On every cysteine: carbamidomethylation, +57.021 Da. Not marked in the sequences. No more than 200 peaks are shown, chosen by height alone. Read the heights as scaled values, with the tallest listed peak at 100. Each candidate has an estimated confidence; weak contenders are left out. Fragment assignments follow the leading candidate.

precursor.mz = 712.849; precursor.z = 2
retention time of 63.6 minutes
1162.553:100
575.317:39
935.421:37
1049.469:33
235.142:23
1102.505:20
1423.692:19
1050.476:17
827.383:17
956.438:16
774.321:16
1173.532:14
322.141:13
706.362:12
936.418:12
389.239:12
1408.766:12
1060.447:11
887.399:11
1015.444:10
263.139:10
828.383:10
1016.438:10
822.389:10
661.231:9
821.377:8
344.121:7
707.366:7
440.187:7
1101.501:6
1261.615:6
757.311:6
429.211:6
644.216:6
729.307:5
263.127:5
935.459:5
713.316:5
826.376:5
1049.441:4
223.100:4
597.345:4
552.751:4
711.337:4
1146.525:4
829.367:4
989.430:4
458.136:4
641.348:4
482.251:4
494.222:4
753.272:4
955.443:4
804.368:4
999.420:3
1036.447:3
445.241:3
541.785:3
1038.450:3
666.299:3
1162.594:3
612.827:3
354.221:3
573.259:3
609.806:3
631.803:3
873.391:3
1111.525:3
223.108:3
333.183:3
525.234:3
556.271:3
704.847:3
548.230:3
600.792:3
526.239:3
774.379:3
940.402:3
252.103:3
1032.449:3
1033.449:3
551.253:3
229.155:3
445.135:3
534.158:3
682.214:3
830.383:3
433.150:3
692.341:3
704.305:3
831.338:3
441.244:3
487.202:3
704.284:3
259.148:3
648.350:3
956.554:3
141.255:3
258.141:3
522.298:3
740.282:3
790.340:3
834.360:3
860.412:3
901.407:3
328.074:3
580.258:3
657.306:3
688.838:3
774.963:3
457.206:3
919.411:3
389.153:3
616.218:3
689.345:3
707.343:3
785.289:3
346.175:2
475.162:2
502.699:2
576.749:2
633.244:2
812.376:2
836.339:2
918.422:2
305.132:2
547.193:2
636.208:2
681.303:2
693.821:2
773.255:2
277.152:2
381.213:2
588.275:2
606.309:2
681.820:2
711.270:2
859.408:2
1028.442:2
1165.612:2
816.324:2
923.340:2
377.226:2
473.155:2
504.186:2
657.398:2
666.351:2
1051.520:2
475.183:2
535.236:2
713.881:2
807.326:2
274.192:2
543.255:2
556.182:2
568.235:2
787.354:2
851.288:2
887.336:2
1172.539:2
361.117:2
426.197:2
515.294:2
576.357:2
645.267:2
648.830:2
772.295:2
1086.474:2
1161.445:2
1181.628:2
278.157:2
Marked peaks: 389.239 is y3, 575.317 is y4, 706.362 is y5, 821.377 is y6, 935.421 is y7, 1049.469 is y8, 525.234 is y8++, 1162.553 is y9, 1261.615 is y10, 263.139 is b2, 1036.447 is b8, 258.141 is y2-H2O, 804.368 is y6-NH3, 1032.449 is y8-NH3, 573.259 is y9-NH3++, 235.142 is a2, 344.121 is int. NND, 361.117 is int. NDM, 429.211 is int. WIE, 433.150 is int. DMW, 441.244 is int. VLNN, 457.206 is int. LNND, 475.162 is int. NNDM, 547.193 is int. NDMW, 707.366 is y5 isotope, 936.418 is y7 isotope, 1033.449 is y8-NH3 isotope, 1050.476 is y8 isotope
Best match: YVLNNDMWIEK - confident, 99%
Monoisotopic mass: 1423.6806 Da | Explained intensity: 39% | Backbone bonds with an ion: 8 of 10 | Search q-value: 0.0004 | Measured neutral mass: 1423.683 Da | Stretches of unproven order: I9-K11
Probably co-isolated: SYAFQDEMYIR (2+, m/z 711.82): 322.141 is b3, 826.376 is y6, 1101.501 is y8, 1172.539 is y9

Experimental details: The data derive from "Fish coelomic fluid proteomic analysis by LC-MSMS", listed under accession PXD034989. The digest was prepared with trypsin. Tandem mass spectra were obtained on timsTOF Pro.